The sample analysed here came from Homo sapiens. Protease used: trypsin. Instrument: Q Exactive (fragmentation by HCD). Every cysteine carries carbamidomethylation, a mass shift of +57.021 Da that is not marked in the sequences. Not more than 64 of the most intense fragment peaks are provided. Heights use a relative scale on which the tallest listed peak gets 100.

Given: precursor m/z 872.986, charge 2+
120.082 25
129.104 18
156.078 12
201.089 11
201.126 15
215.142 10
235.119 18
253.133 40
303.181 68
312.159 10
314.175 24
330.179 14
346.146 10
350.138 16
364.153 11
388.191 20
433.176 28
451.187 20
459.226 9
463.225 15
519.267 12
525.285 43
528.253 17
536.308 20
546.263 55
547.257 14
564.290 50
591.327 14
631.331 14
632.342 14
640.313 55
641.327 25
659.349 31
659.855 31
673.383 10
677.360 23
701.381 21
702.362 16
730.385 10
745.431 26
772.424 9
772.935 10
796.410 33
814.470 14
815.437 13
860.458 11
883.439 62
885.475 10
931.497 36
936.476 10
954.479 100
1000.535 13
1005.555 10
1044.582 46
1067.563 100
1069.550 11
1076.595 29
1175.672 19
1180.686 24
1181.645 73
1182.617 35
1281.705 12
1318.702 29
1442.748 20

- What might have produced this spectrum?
  AEIIHHLADLLTDQR
Certainty: high

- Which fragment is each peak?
  201.089 -> b2, 303.181 -> y2, 314.175 -> b3, 591.327 -> y10^2+, 632.342 -> y5, 659.855 -> y11^2+, 673.383 -> a6, 701.381 -> b6, 745.431 -> y6, 772.935 -> y13^2+, 814.470 -> b7, 860.458 -> y7, 931.497 -> y8, 1000.535 -> b9, 1044.582 -> y9, 1181.645 -> y10, 1318.702 -> y11

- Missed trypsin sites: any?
  No.

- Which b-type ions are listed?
  b2, b3, b6, b7 and b9.